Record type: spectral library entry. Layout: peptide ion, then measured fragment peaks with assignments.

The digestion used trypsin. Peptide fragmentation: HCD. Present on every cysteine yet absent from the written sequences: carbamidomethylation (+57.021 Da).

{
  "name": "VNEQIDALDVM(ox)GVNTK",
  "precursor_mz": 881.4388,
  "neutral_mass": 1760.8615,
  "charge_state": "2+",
  "peaks": {"147.112": [9, "y1"],"169.096": 12,"170.170": 9,"214.119": [30, "b2"],"240.098": [14, "internal EQ-H2O"],"244.092": [13, "internal NE"],"255.396": 12,"258.107": [22, "internal EQ"],"308.063": 12,"343.162": [59, "b3"],"360.189": 16,"362.204": [22, "y3"],"367.835": 13,"372.151": [58, "internal NEQ"],"373.207": 25,"443.233": 12,"471.217": [20, "b4"],"474.263": 14,"518.294": [24, "y5"],"665.326": [18, "y6"],"703.373": 16,"815.434": 16,"850.271": 15,"860.999": 16,"879.422": [27, "y8"],"992.510": [27, "y9"],"999.548": [15, "y10-CH4SO"],"1063.555": [21, "y10"],"1114.580": [26, "y11-CH4SO"],"1178.583": [100, "y11"],"1179.565": 69,"1227.626": 21,"1228.658": 21,"1291.671": [23, "y12"],"1292.658": 22,"1419.698": [21, "y13"]}
}
Estimated probability: 99%

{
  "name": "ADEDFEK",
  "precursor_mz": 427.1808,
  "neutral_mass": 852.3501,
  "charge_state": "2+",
  "peaks": {"141.054": 4,"141.065": 84,"147.112": [55, "y1"],"159.075": [72, "a2"],"175.118": 15,"183.111": 5,"185.163": 10,"187.070": [64, "b2"],"199.069": 3,"203.083": 11,"203.126": 33,"217.080": [13, "internal DE-CO"],"225.096": 11,"227.064": [4, "internal DE-H2O"],"235.081": 12,"235.107": [12, "internal DF-CO"],"240.133": 15,"245.075": [43, "internal DE"],"249.122": [11, "internal FE-CO"],"251.148": 10,"252.107": 11,"258.143": [51, "y2-H2O"],"260.195": 4,"261.153": 5,"263.100": [12, "internal DF"],"276.153": [41, "y2"],"277.116": [23, "internal FE"],"306.154": 5,"346.138": 8,"350.216": 10,"360.101": [46, "internal DED"],"365.190": 9,"370.170": 4,"374.134": [13, "internal EDF-H2O"],"374.238": 8,"392.141": [16, "internal EDF"],"397.254": 12,"419.202": 11,"423.220": [64, "y3"],"445.220": 3,"479.172": 4,"496.320": 9,"507.171": [9, "internal DEDF"],"518.235": 5,"518.307": 4,"524.226": 3,"538.246": [58, "y4"],"574.316": 5,"575.277": 3,"601.326": 3,"609.402": 3,"631.319": 20,"636.211": 4,"640.372": 11,"649.277": [42, "y5-H2O"],"653.306": 4,"655.368": 4,"667.287": [98, "y5"],"702.305": 4,"718.349": 54,"728.340": 16,"739.443": 9,"764.306": [16, "y6-H2O"],"782.314": [100, "y6"]}
}
Estimated probability: 99%

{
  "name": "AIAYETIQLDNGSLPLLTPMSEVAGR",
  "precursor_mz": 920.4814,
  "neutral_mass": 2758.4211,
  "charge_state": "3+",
  "peaks": {"157.134": [8, "a2"],"175.119": [3, "y1"],"183.149": [19, "internal LP-CO"],"185.129": [11, "b2"],"207.113": [4, "internal AY-CO"],"211.144": [22, "internal LP"],"232.140": [3, "y2"],"235.108": [4, "internal AY"],"241.093": 3,"256.165": [10, "b3"],"303.176": [5, "y3"],"324.228": [13, "internal LPL"],"364.151": [4, "internal AYE"],"369.101": 11,"391.236": [3, "a4"],"402.247": [7, "y4"],"407.266": 5,"419.230": [3, "b4"],"423.710": [10, "y8++"],"425.275": [9, "internal PLLT"],"435.187": 4,"440.138": 21,"447.190": [3, "internal MSEV"],"474.237": [3, "y9++"],"548.276": [4, "b5"],"553.220": 8,"560.272": 4,"597.267": 3,"618.321": [11, "y6"],"626.839": [7, "y12-H2O++"],"631.308": [8, "b6-H2O"],"635.846": [7, "y12++"],"649.318": [8, "b6"],"652.300": 3,"710.352": 3,"711.348": 3,"744.392": [9, "b7-H2O"],"749.365": [7, "y7"],"762.406": [5, "b7"],"829.398": [4, "y8-NH3"],"846.413": [100, "y8"],"872.454": [3, "b8-H2O"],"890.464": [8, "b8"],"903.438": 7,"947.460": [50, "y9"],"952.480": 3,"1003.549": [6, "b9"],"1040.511": 4,"1060.545": [27, "y10"],"1173.629": [9, "y11"],"1175.611": 3,"1186.580": 3,"1187.574": 8,"1252.668": [6, "y12-H2O"],"1270.682": [65, "y12"],"1286.649": 7,"1289.643": [4, "b12"],"1341.644": 5,"1358.668": [5, "b13-H2O"],"1359.668": [6, "b13-H2O isotope"],"1360.654": 3,"1454.729": 3,"1471.752": [3, "b14-H2O"],"1472.735": [4, "b14-NH3"]}
}
Estimated probability: 99%